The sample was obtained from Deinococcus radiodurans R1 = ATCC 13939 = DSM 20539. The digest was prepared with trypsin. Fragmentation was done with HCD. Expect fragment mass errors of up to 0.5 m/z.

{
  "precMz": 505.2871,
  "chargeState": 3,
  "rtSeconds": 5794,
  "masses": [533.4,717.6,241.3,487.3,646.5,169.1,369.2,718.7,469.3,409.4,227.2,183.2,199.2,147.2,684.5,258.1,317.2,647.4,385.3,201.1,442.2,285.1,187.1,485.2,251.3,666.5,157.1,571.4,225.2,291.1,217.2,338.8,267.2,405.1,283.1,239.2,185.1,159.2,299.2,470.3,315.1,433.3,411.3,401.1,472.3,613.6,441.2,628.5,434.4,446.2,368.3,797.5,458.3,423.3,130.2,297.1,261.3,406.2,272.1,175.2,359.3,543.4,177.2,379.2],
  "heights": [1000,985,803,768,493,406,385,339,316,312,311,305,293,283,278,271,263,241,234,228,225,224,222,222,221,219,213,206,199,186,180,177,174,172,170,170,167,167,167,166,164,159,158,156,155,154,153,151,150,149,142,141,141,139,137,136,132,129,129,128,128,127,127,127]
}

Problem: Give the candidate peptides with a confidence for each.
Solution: LLGEAEALAISEGLK
Confidence: 0.99

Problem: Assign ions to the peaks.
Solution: y1 147.2 | a2 199.2 | b2 227.2 | y3 317.2 | y7^2 359.3 | y4 446.2 | y5 533.4 | y6 646.5 | y6+i 647.4 | b7 or b14^2 684.5 | y7 717.6 | y7+i 718.7 | b8 797.5

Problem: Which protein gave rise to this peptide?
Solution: DNA topoisomerase 1 (topA, Q9RUL0), residues 298 to 312.